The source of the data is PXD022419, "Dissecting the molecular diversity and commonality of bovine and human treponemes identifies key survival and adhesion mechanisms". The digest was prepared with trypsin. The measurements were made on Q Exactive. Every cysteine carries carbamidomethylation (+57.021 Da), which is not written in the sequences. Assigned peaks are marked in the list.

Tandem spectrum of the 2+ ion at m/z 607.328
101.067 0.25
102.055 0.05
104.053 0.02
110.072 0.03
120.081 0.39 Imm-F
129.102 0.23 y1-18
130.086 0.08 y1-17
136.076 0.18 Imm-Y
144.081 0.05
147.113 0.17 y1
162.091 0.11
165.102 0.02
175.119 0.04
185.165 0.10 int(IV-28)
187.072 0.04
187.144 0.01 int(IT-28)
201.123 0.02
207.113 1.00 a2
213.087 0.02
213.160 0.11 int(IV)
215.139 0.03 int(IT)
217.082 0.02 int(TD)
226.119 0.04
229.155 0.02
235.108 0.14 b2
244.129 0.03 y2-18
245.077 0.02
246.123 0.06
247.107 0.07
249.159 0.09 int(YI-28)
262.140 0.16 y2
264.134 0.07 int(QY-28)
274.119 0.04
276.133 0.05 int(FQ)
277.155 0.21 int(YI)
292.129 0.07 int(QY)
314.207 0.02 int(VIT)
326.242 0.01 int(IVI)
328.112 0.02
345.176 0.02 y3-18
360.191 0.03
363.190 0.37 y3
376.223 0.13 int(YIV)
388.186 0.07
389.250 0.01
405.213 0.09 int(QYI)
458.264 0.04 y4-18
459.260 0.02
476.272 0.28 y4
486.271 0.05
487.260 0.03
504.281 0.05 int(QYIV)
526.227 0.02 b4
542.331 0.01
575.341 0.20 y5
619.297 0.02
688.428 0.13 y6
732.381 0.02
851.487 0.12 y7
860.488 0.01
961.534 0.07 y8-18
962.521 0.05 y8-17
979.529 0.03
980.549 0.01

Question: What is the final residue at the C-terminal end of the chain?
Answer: It is lysine (K).

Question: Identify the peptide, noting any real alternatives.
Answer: SFQYIVITDK (0.99)

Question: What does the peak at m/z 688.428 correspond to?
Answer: Identity of m/z 688.428: y6 - the last 6 residues (IVITDK), charge 1+.

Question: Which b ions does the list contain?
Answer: b2 and b4.

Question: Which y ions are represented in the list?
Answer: y1, y2, y3, y4, y5, y6 and y7.

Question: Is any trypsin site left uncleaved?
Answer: No missed sites.